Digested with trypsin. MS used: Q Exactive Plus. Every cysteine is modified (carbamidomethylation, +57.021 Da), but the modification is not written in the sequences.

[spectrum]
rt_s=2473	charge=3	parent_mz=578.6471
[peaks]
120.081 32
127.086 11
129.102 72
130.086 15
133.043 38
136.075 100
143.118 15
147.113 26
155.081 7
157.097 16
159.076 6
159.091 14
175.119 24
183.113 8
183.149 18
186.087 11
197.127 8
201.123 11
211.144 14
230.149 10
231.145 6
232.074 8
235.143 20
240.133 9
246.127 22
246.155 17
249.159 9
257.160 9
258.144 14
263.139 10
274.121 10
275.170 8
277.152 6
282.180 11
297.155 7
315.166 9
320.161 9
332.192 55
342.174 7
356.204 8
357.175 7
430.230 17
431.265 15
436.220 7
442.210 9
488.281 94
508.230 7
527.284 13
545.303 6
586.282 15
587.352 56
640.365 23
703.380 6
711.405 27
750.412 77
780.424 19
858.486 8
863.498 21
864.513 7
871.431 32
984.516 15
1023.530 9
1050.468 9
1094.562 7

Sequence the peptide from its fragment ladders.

The precursor ion at m/z 578.6471 carries charge 3+, so its neutral mass is 1732.919 Da.

y fragments, read from the C-terminus, starting with one water and one proton (19.018):
y1 147.113: +128.095 = K
y2 275.170: +128.057 = Q
y3 332.192: +57.022 = G
y4 431.265: +99.073 = V
y5 488.281: +57.016 = G
y6 587.352: +99.071 = V
y7 750.412: +163.060 = Y
y8 863.498: +113.086 = L/I
y9 1023.530: +160.032 = C(+57.02)
y10 1094.562: +71.032 = A
From the final y ion to the whole peptide (MH+): 639.36 = a gap of unknown composition

Starting from a proton (1.007), the b series reads from the N-terminus:
b2 230.149: +229.142 = maybe K + T; order not shown
b4 430.230: +200.081 = maybe A + E; order not shown
b5 527.284: +97.054 = P
b6 640.365: +113.081 = L/I
b7 711.405: +71.040 = A
b8 871.431: +160.026 = C(+57.02)
b9 984.516: +113.085 = L/I

Putting the steps together: <229.142><200.081>PLACLYVGVGQK. This is not a full sequence. Read L as L or I.

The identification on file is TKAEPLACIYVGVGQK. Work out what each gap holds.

Gap 229.142 -> TK (229.143)
Gap 200.081 -> AE (200.080)
Whole peptide: calculated 1732.918 Da, measured 1732.919.

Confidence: confident
Explained peaks:
y1-H2O 129.10
y1-NH3 130.09
imm C(cam) 133.04
imm Y 136.08
y1 147.11
int. VG 157.10
int. PL-CO 183.15
int. GQ 186.09
int. PL 211.14
b2 230.15
int. AC 232.07
int. YV-CO 235.14
int. CI-CO 246.13
int. IY-CO 249.16
y2-H2O 257.16
y2-NH3 258.14
int. YV 263.14
int. CI 274.12
y2 275.17
int. IY 277.15
int. PLA 282.18
y3-NH3 315.17
int. YVG 320.16
y3 332.19
int. GVGQ 342.17
b7 2+ 356.20
b4 430.23
y4 431.27
b8 2+ 436.22
int. PLAC 442.21
y5 488.28
b5 527.28
y6 587.35
b6 640.37
b7 711.41
y7 750.41
y8 863.50
b8 871.43
b9 984.52
y9 1023.53
y10 1094.56